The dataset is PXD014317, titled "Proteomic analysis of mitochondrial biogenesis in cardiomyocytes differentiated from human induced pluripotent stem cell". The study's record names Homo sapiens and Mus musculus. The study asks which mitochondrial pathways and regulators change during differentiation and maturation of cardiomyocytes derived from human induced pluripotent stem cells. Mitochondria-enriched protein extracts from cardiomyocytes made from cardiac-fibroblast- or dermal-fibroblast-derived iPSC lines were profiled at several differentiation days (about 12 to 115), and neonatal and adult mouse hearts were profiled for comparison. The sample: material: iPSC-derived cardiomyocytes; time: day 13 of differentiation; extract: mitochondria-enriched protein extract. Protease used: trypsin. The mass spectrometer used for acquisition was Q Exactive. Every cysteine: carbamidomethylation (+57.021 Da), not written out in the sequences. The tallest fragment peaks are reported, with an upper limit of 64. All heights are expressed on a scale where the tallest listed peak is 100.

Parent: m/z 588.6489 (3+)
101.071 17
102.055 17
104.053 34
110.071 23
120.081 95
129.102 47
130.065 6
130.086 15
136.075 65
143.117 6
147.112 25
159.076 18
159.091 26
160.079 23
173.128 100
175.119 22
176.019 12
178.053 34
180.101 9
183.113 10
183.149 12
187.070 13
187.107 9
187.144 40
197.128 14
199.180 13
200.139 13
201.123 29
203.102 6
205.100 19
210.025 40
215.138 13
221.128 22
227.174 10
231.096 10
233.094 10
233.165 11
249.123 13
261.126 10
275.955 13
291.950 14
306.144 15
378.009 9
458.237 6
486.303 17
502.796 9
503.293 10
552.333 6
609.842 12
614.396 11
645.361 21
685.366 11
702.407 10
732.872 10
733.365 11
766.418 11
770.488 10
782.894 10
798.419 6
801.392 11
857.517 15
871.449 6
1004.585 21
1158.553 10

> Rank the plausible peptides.
1) MTELADVFSGVKPLTR - almost certain, 99%

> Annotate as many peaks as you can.
E immonium = 102.055 | M immonium = 104.053 | F immonium = 120.081 | y1+ = 175.119 | a2+ = 205.100 | b2+ = 233.094 | y4+ = 486.303 | y9++ = 502.796 | y9++ iso1 = 503.293 | y10++ = 552.333 | y11++ = 609.842 | y5+ = 614.396 | y12++ = 645.361 | y14++ = 766.418 | y7+ = 770.488 | y8+ = 857.517 | y9+ = 1004.585

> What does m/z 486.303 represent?
The signal at m/z 486.303 is annotated y4+: the last 4 residues (PLTR), charge 1+.

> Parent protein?
WASH complex subunit 5 (WASHC5, Q12768, Homo sapiens), residues 450 to 465; the same sequence is also encoded elsewhere (other genes: 1).

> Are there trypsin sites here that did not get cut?
There are none.

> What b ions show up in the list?
b2.